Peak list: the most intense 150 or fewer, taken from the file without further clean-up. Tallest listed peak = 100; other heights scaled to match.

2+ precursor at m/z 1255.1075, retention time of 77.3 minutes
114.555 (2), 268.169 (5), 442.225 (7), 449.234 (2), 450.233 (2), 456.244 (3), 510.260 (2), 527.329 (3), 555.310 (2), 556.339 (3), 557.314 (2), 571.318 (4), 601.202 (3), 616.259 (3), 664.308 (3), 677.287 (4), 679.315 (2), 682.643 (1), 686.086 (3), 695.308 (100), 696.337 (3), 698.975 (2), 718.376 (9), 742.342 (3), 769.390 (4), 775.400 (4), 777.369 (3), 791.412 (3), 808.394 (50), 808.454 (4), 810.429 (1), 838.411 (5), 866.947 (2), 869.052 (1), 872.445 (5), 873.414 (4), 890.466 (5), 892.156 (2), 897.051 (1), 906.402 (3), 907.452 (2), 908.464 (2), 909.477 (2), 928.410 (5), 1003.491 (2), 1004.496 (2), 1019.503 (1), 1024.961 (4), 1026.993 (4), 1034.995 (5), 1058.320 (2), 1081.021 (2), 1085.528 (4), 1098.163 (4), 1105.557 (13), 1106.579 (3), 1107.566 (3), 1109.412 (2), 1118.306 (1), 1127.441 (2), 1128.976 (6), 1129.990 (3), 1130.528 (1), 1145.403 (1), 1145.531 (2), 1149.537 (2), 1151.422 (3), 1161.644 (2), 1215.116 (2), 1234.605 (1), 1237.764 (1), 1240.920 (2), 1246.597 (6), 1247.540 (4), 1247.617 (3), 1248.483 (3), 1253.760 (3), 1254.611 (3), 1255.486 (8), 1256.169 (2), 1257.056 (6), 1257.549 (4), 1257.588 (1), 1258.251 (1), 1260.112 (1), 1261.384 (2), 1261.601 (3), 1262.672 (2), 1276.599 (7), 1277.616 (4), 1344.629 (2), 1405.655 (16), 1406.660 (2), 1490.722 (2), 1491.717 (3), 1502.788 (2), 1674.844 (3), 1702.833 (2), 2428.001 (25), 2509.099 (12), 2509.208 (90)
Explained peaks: y6 695.31, y7 808.39, y8 907.45, y10 1105.56, y13 1490.72, b4 442.23, b5 555.31, b6 718.38, b8 890.47, b9 1019.50, b11 1276.60, y12-NH3 1344.63, y15-H2O 1702.83, b8-H2O 872.45, b8-NH3 873.41, b10-H2O 1130.53, precursor-NH3 2+ 1246.60, precursor 2509.21, int. LYAT 449.23, y13 isotope 1491.72
Best match: AELQLYATEEQQPTVLPGFC[+57.0215]SK
ID confidence: strong
Other contenders: none in contention
Formula: C111H173N27O37S; Theoretical neutral mass: 2508.2206 Da; Mass error: -8.0 ppm; Intensity explained: 54%; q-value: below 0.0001

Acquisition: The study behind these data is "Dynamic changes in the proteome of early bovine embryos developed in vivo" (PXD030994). The sample was obtained from Bos taurus. The sample: strain: Holstein (donor dams); material: pooled embryos; setting: developed in vivo; time: 8-12 cell stage. Proteins were proteolysed with trypsin. The experiment used timsTOF Pro as its mass spectrometer.